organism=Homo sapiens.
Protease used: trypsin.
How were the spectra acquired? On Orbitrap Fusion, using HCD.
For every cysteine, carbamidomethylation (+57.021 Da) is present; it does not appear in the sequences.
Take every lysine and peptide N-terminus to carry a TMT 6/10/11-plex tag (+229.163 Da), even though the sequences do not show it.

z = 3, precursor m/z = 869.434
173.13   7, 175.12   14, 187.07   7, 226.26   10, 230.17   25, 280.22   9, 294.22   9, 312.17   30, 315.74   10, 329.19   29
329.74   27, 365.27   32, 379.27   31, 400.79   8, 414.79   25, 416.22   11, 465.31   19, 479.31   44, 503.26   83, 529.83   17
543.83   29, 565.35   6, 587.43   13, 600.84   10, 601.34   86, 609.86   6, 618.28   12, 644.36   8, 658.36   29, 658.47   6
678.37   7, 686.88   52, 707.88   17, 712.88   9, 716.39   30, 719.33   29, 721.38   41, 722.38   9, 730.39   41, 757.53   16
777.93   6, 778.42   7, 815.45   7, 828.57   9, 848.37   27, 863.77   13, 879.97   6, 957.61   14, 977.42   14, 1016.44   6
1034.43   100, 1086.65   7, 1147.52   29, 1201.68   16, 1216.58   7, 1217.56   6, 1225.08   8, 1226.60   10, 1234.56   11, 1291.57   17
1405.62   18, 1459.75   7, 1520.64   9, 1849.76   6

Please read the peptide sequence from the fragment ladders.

Converting the precursor at m/z 869.434 (3+) to neutral mass gives 2605.280 Da.

y series, C-terminal end first, starting from the mass of water plus a proton (19.018):
y1 175.12: +156.10 = R
y3 329.19: +154.07 = a gap consistent with G + P
y4 416.22: +87.03 = S
y5 503.26: +87.04 = S
y6 618.28: +115.02 = D
y7 719.33: +101.05 = T
y8 848.37: +129.04 = E
y9 977.42: +129.05 = E
y10 1034.43: +57.01 = G
y11 1147.52: +113.09 = L/I
y12 1234.56: +87.04 = S
y13 1291.57: +57.01 = G
y14 1405.62: +114.05 = N
y15 1520.64: +115.02 = D
y 1849.76: +329.12 = an unassigned stretch
How far from the last y ion to MH+? 756.53 = an unassigned stretch

b-ion ladder, read starting at the N-terminus, from a single proton (1.007):
b1 587.43: +586.42 = K(+229.16) with the terminal +229.16
b2 658.47: +71.04 = A
b3 757.53: +99.06 = V
b4 828.57: +71.04 = A
b5 957.61: +129.04 = E
b6 1086.65: +129.04 = E
b7 1201.68: +115.03 = D

Combined: KAVAEEDNGSLGEETDSS(154.07 Da)R. These steps give only the mass of each gap. I and L are not distinguished.

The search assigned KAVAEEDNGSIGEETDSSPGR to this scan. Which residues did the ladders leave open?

154.07 Da is PG, whose residues add up to 154.074.
The whole peptide comes to 2605.287 Da, against 2605.280 measured.

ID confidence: 0.99
Ions assigned: 175.12 = y1 | 329.19 = y3 | 416.22 = y4 | 503.26 = y5 | 618.28 = y6 | 719.33 = y7 | 848.37 = y8 | 977.42 = y9 | 1034.43 = y10 | 1147.52 = y11 | 1234.56 = y12 | 1291.57 = y13 | 1405.62 = y14 | 1520.64 = y15 | 1849.76 = y18 | 587.43 = b1 | 294.22 = b1^2 | 658.47 = b2 | 329.74 = b2^2 | 757.53 = b3 | 379.27 = b3^2 | 828.57 = b4 | 414.79 = b4^2 | 957.61 = b5 | 479.31 = b5^2 | 1086.65 = b6 | 543.83 = b6^2 | 1201.68 = b7 | 601.34 = b7^2 | 658.36 = b8^2 | 686.88 = b9^2 | 730.39 = b10^2 | 815.45 = b12^2 | 879.97 = b13^2 | 1216.58 = b20^2 | 312.17 = y3-NH3 | 1016.44 = y10-H2O | 678.37 = b9-NH3^2 | 721.38 = b10-H2O^2 | 777.93 = b11-H2O^2 | 778.42 = b11-NH3^2 | 863.77 = p-NH3^3 | 187.07 = GE internal | 230.17 = tag ion